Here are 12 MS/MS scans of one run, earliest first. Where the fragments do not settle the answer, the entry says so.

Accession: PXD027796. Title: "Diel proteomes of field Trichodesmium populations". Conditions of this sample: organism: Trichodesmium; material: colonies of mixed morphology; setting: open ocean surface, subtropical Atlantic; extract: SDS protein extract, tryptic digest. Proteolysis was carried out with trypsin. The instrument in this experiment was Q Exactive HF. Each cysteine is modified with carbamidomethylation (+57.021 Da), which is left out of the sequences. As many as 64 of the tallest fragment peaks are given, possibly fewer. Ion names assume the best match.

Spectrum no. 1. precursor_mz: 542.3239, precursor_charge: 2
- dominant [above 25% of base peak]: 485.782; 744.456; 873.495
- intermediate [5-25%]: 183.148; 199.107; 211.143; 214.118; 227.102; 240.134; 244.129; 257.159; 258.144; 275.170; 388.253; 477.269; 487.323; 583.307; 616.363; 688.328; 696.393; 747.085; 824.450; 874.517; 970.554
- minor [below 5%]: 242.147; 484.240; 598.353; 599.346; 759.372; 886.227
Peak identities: 275.170 y2, 388.253 y3, 487.323 y4, 616.363 y5, 744.456 y6, 873.495 y7, 970.554 y8, 485.782 y8++, 211.143 b2, 696.393 b6, 257.159 y2-H2O, 258.144 y2-NH3, 598.353 y5-H2O, 477.269 y8-NH3++, 183.148 a2, 199.107 int. PE-CO, 227.102 int. PE, 242.147 int. LQ, 484.240 int. PEKE, 583.307 int. PEKEV
Putative IDs:
#1 LPEKEVLQK 99%

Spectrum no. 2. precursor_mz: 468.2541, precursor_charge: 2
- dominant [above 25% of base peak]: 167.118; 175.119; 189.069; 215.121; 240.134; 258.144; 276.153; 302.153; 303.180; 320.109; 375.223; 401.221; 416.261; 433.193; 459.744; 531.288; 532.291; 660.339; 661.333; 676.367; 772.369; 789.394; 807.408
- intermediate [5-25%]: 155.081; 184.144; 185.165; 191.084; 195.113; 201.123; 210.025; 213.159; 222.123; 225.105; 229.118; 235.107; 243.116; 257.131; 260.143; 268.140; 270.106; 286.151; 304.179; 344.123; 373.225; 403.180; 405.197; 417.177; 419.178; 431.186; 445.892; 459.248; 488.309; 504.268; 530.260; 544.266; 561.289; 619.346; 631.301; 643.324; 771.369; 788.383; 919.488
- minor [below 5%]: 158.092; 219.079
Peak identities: no ion series assigned
Putative IDs: unassigned

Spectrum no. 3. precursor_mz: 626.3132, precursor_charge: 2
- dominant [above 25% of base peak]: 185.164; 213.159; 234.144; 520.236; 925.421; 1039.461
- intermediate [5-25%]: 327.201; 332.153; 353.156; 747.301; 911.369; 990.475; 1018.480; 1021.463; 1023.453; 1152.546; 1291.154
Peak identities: 234.144 y2, 925.421 y8, 1039.461 y9, 520.236 y9++, 1152.546 y10, 213.159 b2, 327.201 b3, 1018.480 b9, 185.164 a2
Putative IDs:
#1 VINPENLSESK with a sodium ion in place of a proton (+21.982 Da) (unlocalised) 40%

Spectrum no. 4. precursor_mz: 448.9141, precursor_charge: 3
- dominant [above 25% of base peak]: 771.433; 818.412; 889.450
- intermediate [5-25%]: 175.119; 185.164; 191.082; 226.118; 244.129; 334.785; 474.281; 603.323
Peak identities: no ion series assigned
Putative IDs: unidentified

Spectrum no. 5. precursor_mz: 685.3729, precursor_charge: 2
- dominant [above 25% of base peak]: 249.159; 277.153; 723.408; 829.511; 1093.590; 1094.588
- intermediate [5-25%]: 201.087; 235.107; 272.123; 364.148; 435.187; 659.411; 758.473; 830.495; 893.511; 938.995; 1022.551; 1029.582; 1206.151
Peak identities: 723.408 y6, 893.511 y8, 1022.551 y9, 1093.590 y10, 277.153 b2, 659.411 y6-CH4SO, 758.473 y7-CH4SO, 829.511 y8-CH4SO, 249.159 a2, 201.087 int. AE, 235.107 int. YA, 272.123 int. AEA, 364.148 int. YAE, 435.187 int. YAEA, 1094.588 y10 iso1
Putative IDs:
#1 IYAEAVLSM[Oxidation]TKK 85%

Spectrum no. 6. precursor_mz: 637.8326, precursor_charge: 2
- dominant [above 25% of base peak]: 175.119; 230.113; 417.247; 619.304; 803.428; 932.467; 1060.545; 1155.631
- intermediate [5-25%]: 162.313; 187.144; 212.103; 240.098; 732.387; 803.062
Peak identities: no ion series assigned
Putative IDs: unassigned

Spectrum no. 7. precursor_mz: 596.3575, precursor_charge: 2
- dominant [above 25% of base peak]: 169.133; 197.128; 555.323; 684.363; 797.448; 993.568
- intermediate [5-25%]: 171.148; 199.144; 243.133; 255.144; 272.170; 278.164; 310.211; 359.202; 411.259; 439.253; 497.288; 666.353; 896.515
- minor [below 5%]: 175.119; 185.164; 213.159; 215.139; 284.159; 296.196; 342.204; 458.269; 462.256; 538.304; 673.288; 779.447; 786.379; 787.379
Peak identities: 175.119 y1, 272.170 y2, 359.202 y3, 458.269 y4, 555.323 y5, 278.164 y5++, 684.363 y6, 797.448 y7, 896.515 y8, 993.568 y9, 497.288 y9++, 199.144 b2, 296.196 b3, 255.144 y2-NH3, 666.353 y6-H2O, 171.148 a2, 169.133 int. VP-CO, 185.164 int. VI-CO, 197.128 int. VP, 213.159 int. VI, 215.139 int. IE-CO, 243.133 int. IE, 284.159 int. PVS, 310.211 int. PVI, 439.253 int. PVIE
Putative IDs:
#1 VVPVIEPVSPR 99%

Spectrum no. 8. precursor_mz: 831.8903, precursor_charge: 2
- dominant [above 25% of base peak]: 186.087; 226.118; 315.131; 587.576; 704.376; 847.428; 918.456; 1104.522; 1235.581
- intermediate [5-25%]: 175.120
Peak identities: 175.120 y1, 847.428 y8, 918.456 y9, 1104.522 y11, 1235.581 y12, 186.087 b2, 315.131 b3
Putative IDs:
#1 ANELMDAANETGSAIR 90%

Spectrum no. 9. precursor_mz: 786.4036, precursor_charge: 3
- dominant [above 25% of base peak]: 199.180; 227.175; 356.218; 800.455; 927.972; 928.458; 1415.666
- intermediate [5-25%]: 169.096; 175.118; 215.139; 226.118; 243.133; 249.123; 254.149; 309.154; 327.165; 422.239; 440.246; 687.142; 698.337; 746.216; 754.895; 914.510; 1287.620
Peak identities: no ion series assigned
Putative IDs: unknown

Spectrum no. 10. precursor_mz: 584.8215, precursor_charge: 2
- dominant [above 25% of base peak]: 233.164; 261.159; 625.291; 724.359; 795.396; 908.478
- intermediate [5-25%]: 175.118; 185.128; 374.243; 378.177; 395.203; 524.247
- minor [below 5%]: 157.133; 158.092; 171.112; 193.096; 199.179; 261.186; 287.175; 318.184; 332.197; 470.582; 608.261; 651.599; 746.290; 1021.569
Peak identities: 175.118 y1, 395.203 y3, 524.247 y4, 625.291 y5, 724.359 y6, 795.396 y7, 908.478 y8, 1021.569 y9, 261.159 b2, 374.243 b3, 158.092 y1-NH3, 378.177 y3-NH3, 608.261 y5-NH3, 233.164 a2, 157.133 int. LA-CO, 171.112 int. AV, 185.128 int. LA
Putative IDs:
#1 FLLAVTT[Formyl]GYR 85%

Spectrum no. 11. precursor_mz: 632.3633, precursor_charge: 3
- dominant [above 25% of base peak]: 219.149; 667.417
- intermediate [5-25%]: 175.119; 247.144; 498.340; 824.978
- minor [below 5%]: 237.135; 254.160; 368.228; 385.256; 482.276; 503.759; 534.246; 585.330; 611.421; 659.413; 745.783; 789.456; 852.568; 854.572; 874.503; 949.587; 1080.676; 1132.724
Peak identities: 175.119 y1, 385.256 y3, 498.340 y4, 611.421 y5, 1080.676 y9, 667.417 y11++, 789.456 y13++, 824.978 y14++, 874.503 y15++, 247.144 b2, 368.228 y3-NH3, 219.149 a2, 254.160 int. PR
Putative IDs:
#1 FVAEDPRVE[Methyl]QVLLPLR 50%
#2 FVAEDPR[Methyl]VEQVLLPLR 10%

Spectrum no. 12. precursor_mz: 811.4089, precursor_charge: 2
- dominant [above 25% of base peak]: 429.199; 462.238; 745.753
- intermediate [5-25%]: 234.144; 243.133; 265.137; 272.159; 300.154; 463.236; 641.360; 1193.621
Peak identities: 234.144 y2, 462.238 y4, 1193.621 y10, 300.154 b3, 429.199 b4, 641.360 b6, 272.159 a3, 243.133 int. LE
Putative IDs:
#1 N[Deamidated]ALEVIYQDLPMSK 80%